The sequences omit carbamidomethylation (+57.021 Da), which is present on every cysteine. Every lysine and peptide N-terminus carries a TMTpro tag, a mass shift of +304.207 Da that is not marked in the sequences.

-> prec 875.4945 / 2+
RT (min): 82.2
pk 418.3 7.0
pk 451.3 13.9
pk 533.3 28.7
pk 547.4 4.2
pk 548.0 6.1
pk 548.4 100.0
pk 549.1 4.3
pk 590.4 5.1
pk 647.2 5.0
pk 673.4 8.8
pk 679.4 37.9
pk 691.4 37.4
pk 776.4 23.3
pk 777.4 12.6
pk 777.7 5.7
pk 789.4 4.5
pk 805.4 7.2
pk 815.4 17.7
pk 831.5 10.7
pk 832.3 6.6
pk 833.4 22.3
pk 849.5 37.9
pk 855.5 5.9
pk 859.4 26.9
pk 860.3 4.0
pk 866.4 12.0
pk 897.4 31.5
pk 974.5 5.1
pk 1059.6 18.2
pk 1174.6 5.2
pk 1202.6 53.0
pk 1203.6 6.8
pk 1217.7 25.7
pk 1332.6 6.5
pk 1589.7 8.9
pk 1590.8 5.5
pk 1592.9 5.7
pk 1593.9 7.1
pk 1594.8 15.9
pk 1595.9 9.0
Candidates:
#1 LDGTWPPMPK (confidence 99%)
Molecular formula: C69[13C]14H130N14[15N]4O20S
Calculated mass: 1748.9781 Da
Precursor mass error: -2.1 ppm
Cleavages seen: 8 of 9
Protein: Uncharacterized protein (KY5_6403c, A0A291QI82)
Location: 83-92
Species: Streptomyces formicae
Fragment ions: y1 +K (451.3); y2 +P (548.4); y3 +M (679.4); y4 +P (776.4); y6 +WP (1059.6); y8 +GT (1217.7); y9 +D (1332.6); b1 +L (418.3); b2 +D (533.3); b3 +G (590.4); b4 +T (691.4); b6 +WP (974.5); b8 +PM (1202.6); y5-H2O (855.5); b4-H2O (673.4); b5-H2O (859.4); a5 (849.5); a8 (1174.6); parent-H2O²⁺ (866.4); y4+i (777.4); b5-H2O+i (860.3); b8+i (1203.6)

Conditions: Species of origin: Streptomyces formicae. Sample conditions: material: whole-cell biomass; medium: SFM agar; time: 5 days growth. The proteins underwent trypsin digestion. MS/MS on Orbitrap Eclipse, fragmentation by CID. Fragment masses are of low resolution, good to about 0.5 m/z.